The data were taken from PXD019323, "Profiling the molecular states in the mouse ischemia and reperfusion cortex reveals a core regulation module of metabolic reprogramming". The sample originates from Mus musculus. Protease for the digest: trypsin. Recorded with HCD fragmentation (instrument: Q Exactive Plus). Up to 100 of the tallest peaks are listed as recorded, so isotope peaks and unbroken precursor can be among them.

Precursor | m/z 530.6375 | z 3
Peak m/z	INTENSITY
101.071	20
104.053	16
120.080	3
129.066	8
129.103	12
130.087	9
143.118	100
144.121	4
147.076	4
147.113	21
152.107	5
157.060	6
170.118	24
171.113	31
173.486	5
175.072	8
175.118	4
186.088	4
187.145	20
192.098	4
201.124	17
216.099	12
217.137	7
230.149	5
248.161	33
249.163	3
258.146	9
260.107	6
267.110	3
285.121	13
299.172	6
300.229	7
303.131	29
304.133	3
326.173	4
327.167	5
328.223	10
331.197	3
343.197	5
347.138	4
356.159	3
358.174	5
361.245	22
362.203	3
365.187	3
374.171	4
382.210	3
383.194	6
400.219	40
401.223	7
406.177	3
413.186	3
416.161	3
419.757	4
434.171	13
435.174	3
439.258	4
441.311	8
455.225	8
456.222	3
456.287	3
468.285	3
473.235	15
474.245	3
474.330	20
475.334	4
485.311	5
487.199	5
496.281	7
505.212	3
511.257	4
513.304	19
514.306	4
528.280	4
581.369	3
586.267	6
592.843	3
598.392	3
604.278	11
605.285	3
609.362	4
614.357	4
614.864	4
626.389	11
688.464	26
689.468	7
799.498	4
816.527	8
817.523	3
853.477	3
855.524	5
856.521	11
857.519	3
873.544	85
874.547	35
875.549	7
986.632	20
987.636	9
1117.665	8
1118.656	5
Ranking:
1. AVSSQMIGQK(hib)LITK (prob. 0.90)
Elemental formula: C69H124N18O22S
Error: +3.0 ppm
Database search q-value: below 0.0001
Stretches of unproven order: A1-V2, S4-Q5
Explained peaks:
143.118 a2
873.544 y7
400.219 int. GQK(hib)
874.547 y7 13C
248.161 y2
171.113 b2
303.131 int. SSQ
688.464 y5
361.245 y3
147.113 y1
986.632 y8
474.330 y4
101.071 imm. Q
513.304 int. IGQK(hib)
104.053 imm. M
473.235 b5
434.171 int. SSQM
285.121 int. SSQ-H2O
129.103 y1-H2O
216.099 int. SQ
604.278 b6
856.521 y7-NH3
328.223 int. K(hib)L
130.087 y1-NH3
258.146 b3
987.636 y8 13C
816.527 y6
455.225 b5-H2O
441.311 int. K(hib)LI
175.072 int. SS
1117.665 y9
689.468 y5 13C
875.549 y7 13C2
300.229 int. K(hib)L-CO
401.223 int. GQK(hib) 13C
260.107 int. QM
586.267 b6-H2O
157.060 int. SS-H2O
299.172 int. IGQ
485.311 y8-NH3++
327.167 b4-H2O
855.524 y7-H2O
230.149 a3
343.197 int. QK(hib)
475.334 y4 13C
347.138 int. SQM
186.088 int. GQ
144.121 a2 13C
147.076 int. SS-CO
514.306 int. IGQK(hib) 13C
614.357 y10-H2O++
614.864 y10-H2O++ 13C
799.498 y6-NH3
857.519 y7-NH3 13C
304.133 int. SSQ 13C
817.523 y6 13C
249.163 y2 13C
605.285 b6 13C
435.174 int. SSQM 13C
456.287 int. QK(hib)L